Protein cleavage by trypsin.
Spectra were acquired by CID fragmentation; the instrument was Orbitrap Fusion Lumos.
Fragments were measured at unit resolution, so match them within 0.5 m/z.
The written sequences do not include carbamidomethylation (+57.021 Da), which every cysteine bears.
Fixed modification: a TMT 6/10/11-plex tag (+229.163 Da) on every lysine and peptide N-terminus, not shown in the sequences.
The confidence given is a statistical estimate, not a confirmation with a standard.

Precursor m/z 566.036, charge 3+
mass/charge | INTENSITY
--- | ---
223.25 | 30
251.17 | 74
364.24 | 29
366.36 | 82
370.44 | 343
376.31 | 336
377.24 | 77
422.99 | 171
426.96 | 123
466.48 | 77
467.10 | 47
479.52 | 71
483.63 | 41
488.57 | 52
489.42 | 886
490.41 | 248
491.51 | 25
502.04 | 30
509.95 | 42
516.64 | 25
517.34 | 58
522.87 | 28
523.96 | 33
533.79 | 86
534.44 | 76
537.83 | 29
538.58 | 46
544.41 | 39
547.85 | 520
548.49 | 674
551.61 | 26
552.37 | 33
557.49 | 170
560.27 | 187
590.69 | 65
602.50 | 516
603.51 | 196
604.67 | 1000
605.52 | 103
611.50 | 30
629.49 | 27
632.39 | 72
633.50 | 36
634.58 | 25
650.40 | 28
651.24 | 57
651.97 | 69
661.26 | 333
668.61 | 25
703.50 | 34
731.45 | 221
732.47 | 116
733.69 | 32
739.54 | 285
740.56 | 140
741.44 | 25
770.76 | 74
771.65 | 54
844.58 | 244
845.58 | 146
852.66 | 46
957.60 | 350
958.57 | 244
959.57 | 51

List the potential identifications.
* TMVAVILHLLK: 99%

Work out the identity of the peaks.
366.36 → b(5)++
370.44 → y(4)++
376.31 → y(1)+
377.24 → y(1)+ M+1
422.99 → b(6)++
426.96 → y(5)++
489.42 → y(2)+
490.41 → y(2)+ M+1
547.85 → b(8)++
560.27 → p-H2O+++
602.50 → y(3)+
603.51 → y(3)+ M+1
604.67 → b(9)++
632.39 → b(4)+
633.50 → b(4)+ M+1
661.26 → b(10)++
731.45 → b(5)+
732.47 → b(5)+ M+1
739.54 → y(4)+
740.56 → y(4)+ M+1
844.58 → b(6)+
845.58 → b(6)+ M+1
852.66 → y(5)+
957.60 → b(7)+
958.57 → b(7)+ M+1

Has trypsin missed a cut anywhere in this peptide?
None were missed.

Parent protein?
Epithelial splicing regulatory protein 2 (ESRP2, Q9H6T0), residues 205 to 215.

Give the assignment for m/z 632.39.
m/z 632.39 is b(4)+: the first 4 residues (TMVA), charge 1+.

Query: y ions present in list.
y1, y2, y3, y4 and y5.